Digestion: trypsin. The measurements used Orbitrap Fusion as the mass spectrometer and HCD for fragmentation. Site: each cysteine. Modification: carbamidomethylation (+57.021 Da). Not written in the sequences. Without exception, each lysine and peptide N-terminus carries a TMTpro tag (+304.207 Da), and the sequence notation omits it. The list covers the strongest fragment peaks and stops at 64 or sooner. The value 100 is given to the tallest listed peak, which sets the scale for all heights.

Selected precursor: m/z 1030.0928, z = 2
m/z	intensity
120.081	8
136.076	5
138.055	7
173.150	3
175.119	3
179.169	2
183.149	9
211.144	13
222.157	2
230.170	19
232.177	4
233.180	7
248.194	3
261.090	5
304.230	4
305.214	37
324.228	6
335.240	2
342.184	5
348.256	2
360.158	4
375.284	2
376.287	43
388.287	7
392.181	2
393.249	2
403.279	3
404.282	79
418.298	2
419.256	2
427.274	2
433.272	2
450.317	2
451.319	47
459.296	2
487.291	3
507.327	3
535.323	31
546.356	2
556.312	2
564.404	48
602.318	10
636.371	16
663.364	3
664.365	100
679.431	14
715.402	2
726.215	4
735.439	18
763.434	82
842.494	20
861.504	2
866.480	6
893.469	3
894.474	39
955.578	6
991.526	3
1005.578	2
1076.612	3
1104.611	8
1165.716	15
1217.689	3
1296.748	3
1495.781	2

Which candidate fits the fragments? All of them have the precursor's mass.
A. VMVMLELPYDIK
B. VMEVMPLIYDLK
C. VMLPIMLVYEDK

Choose B, VMEVMPLIYDLK. How many b and y ions does each candidate match? 8 for A, 16 for B and 3 for C.

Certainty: high
Interpreted peaks:
136.076,immonium Y
183.149,int(PL-28)
211.144,int(PL)
261.090,int(ME)
305.214,whole tag
324.228,int(PLI)
342.184,int(MPL)
360.158,int(MEV)
376.287,a1
392.181,int(IYD)
404.282,b1
451.319,y1
487.291,int(PLIY)
507.327,a2
535.323,b2
564.404,y2
602.318,int(PLIYD)
636.371,a3
664.365,b3
679.431,y3
715.402,int(PLIYDL)
735.439,a4
763.434,b4
842.494,y4
866.480,a5
894.474,b5
955.578,y5
991.526,b6
1076.612,a7
1104.611,b7
1165.716,y7
1217.689,b8
1296.748,y8
1495.781,b10